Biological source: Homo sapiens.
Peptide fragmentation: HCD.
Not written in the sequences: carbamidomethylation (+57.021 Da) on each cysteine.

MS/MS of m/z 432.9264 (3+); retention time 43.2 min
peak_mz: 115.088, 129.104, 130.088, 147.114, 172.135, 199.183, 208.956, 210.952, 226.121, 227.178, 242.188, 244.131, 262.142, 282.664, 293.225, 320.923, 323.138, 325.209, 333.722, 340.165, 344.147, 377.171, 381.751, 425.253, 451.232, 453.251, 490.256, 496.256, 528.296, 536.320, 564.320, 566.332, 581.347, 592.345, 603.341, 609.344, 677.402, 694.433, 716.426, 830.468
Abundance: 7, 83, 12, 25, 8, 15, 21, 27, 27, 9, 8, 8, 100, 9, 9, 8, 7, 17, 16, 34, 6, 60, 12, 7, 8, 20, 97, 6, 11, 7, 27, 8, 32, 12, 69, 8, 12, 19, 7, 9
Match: LKPQNLLIDDK (prob. 0.99)
PTMs: none | Formula: C58H101N15O18 | Backbone bonds with an ion: 9 of 10 | Protein: Cyclin-dependent kinase 1 (CDK1, P06493) | Residues: 129-139 | Protein's organism: Homo sapiens | Order not shown by the fragments: P3-Q4
Interpreted peaks: y1-H2O = 129.104 | y1-NH3 = 130.088 | y1 = 147.114 | internal LL-CO = 199.183 | internal PQ = 226.121 | internal LL = 227.178 | b2 = 242.188 | y2-H2O = 244.131 | y2 = 262.142 | b5-NH3++ = 282.664 | internal PQN = 340.165 | internal IDD = 344.147 | y3 = 377.171 | internal PQNL = 453.251 | y4 = 490.256 | y9++ = 528.296 | b5-NH3 = 564.320 | internal PQNLL = 566.332 | b5 = 581.347 | y10++ = 592.345 | y5 = 603.341 | b6-NH3 = 677.402 | b6 = 694.433 | y6 = 716.426 | y7 = 830.468